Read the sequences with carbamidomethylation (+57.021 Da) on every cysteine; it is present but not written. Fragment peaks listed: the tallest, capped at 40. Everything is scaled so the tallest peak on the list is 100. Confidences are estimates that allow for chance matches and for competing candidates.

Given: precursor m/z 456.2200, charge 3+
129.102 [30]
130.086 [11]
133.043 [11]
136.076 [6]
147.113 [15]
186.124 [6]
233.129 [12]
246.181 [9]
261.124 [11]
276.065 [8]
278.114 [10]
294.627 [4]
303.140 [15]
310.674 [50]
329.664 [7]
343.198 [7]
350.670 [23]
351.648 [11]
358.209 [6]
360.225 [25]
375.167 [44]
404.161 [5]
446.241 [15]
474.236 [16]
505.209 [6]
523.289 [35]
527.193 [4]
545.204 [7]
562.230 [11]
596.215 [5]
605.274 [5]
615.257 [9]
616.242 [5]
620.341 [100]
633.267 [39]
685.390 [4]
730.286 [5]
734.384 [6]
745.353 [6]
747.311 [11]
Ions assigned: {"y(1) +K": 147.113, "y(2) +V": 246.181, "y(3) +N": 360.225, "y(4) +Y": 523.289, "y(5) +P": 620.341, "y(5) 2+": 310.674, "y(6) +N": 734.384, "b(2) +CD": 276.065, "b(3) +K": 404.161, "b(4) +T": 505.209, "b(5) +G": 562.230, "b(6) +A": 633.267, "b(7) +N": 747.311, "y(1)-H2O": 129.102, "y(1)-NH3": 130.086, "y(3)-NH3": 343.198, "b(5)-NH3": 545.204, "b(6)-H2O": 615.257, "b(6)-NH3": 616.242, "b(7)-NH3": 730.286, "a(1)": 133.043, "a(6)": 605.274, "internal-PY-CO": 233.129, "internal-PY": 261.124, "internal-YN": 278.114, "internal-KTGA": 358.209, "internal-NPY": 375.167, "internal-PYNV": 474.236, "Imm-Y": 136.076}
Leading candidate: CDKTGANPYNVK
Estimated probability: 99%
Modified residues: only the fixed ones
Chemical formula: C57H91N17O20S
Calculated monoisotopic mass: 1365.6347 Da
Precursor mass error: +2.5 ppm
Intensity explained: 84%
Order not shown by the fragments: C1-D2

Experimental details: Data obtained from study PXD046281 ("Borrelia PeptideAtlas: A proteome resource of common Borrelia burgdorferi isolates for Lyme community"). The sample material stems from Borreliella burgdorferi. Conditions of this sample: run type: fraction series; strain: B31-5A4; extract: total proteome, high pH reversed-phase fractionation; fraction: fraction 11.